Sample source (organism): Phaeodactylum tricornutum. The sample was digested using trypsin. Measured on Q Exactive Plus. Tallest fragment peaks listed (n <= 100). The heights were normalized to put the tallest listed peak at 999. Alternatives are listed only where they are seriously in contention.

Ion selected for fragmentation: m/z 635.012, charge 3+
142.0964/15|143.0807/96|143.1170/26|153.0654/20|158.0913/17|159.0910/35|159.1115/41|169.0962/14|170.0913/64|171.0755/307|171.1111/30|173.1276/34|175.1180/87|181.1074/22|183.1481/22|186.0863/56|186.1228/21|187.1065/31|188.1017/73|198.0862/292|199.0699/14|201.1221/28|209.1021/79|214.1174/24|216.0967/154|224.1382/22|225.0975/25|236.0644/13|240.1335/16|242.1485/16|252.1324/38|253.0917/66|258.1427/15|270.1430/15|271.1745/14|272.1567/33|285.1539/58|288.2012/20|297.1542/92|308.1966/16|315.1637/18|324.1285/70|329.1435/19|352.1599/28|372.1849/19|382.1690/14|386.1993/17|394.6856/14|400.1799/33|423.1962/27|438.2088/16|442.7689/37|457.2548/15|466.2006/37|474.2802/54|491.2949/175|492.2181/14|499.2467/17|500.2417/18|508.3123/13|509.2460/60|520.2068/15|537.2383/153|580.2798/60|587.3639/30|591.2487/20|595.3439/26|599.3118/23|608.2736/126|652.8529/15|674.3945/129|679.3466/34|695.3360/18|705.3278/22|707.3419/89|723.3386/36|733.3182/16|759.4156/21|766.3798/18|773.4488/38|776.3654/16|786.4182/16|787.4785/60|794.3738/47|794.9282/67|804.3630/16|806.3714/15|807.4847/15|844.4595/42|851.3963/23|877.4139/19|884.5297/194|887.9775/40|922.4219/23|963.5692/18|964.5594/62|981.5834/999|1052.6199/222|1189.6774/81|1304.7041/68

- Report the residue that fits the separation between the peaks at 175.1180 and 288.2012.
  The peaks are 113.0832 apart, matching leucine or isoleucine (L/I) with residue mass 113.0841.

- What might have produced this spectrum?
  [+57.0215]-ASVANVDHAPPLSIWLR, very likely, 90%

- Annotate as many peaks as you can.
  143.1170,VA-CO internal
158.0913,y(1)-NH3
159.0910,Imm-W
159.1115,SV-CO internal
169.0962,AP internal
171.1111,VA internal
173.1276,LS-CO internal
175.1180,y(1)
181.1074,HA-CO internal
186.0863,AN internal
186.1228,NV-CO internal
187.1065,SV internal
188.1017,a(2)
198.0862,b(2)-H2O
201.1221,LS internal
209.1021,HA internal
214.1174,NV internal
216.0967,b(2)
225.0975,DH-CO internal
240.1335,SVA-H2O internal
253.0917,DH internal
258.1427,SVA internal
271.1745,y(2)-NH3
285.1539,VAN internal
288.2012,y(2)
297.1542,b(3)-H2O
308.1966,PPL internal
315.1637,b(3)
324.1285,DHA internal
329.1435,NVD internal
352.1599,VDH internal
372.1849,SVAN internal
386.1993,b(4)
400.1799,ANVD internal
423.1962,VDHA internal
442.7689,y(7)++
457.2548,y(3)-NH3
466.2006,NVDH internal
474.2802,y(3)
491.2949,y(8)++
500.2417,b(5)
508.3123,PPLSI internal
587.3639,y(4)
595.3439,y(10)++
599.3118,b(6)
652.8529,y(11)++
674.3945,y(5)
759.4156,y(13)++
786.4182,y(14)-NH3++
787.4785,y(6)
794.9282,y(14)++
844.4595,y(15)++
851.3963,b(8)
884.5297,y(7)
887.9775,y(16)++
963.5692,y(8)-H2O
964.5594,y(8)-NH3
981.5834,y(8)
1052.6199,y(9)
1189.6774,y(10)
1304.7041,y(11)